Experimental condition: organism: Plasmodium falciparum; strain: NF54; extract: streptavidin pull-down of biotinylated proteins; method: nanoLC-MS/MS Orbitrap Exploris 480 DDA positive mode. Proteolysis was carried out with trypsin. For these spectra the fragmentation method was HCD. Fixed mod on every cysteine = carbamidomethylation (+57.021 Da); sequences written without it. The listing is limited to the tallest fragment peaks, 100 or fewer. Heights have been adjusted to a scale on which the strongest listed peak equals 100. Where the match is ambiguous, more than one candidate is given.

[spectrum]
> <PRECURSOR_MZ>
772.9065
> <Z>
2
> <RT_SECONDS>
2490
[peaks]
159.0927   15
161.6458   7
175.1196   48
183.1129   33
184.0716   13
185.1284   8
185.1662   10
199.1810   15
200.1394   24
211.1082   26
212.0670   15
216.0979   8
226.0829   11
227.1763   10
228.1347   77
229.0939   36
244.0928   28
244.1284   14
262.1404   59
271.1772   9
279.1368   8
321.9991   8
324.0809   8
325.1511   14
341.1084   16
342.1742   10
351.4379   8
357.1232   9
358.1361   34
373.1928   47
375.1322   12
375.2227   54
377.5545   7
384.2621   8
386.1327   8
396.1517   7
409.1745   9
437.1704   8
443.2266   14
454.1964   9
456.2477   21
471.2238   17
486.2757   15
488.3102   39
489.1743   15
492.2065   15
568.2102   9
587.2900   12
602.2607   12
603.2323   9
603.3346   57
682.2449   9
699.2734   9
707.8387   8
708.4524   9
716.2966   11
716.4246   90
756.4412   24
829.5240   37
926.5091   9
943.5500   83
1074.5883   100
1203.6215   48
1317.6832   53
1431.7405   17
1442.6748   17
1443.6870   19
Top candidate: INNEMNILDILDK
Confidence in the match: 99%
Lower-ranked matches: none in contention
Formula: C66H113N17O23S | Calculated monoisotopic mass: 1543.7916 Da | Precursor error: +4.4 ppm | Share of listed intensity explained: 69% | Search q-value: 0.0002 | Observed mass: 1543.798 Da
Labelled peaks: y9+ = 1074.5883 | y6+ = 716.4246 | y8+ = 943.5500 | b2+ = 228.1347 | y2+ = 262.1404 | y5+ = 603.3346 | y3+ = 375.2227 | y11+ = 1317.6832 | y10+ = 1203.6215 | y4+ = 488.3102 | int(NN) = 229.0939 | int(NNE) = 358.1361 | int(NE) = 244.0928 | b2-NH3+ = 211.1082 | a2+ = 200.1394 | int(NILD) = 456.2477 | y12+ = 1431.7405 | b4+ = 471.2238 | int(NNEM) = 489.1743 | int(IL-CO) = 199.1810 | y2-H2O+ = 244.1284 | b3-NH3+ = 325.1511 | a4+ = 443.2266 | b5+ = 602.2607 | int(NEM) = 375.1322 | b6+ = 716.2966 | int(NE-H2O) = 226.0829 | int(IL) = 227.1763 | b3+ = 342.1742 | y8-NH3+ = 926.5091 | int(NEM-H2O) = 357.1232 | b4-NH3+ = 454.1964 | b6-NH3+ = 699.2734 | int(NE-CO) = 216.0979 | y12-NH3++ = 707.8387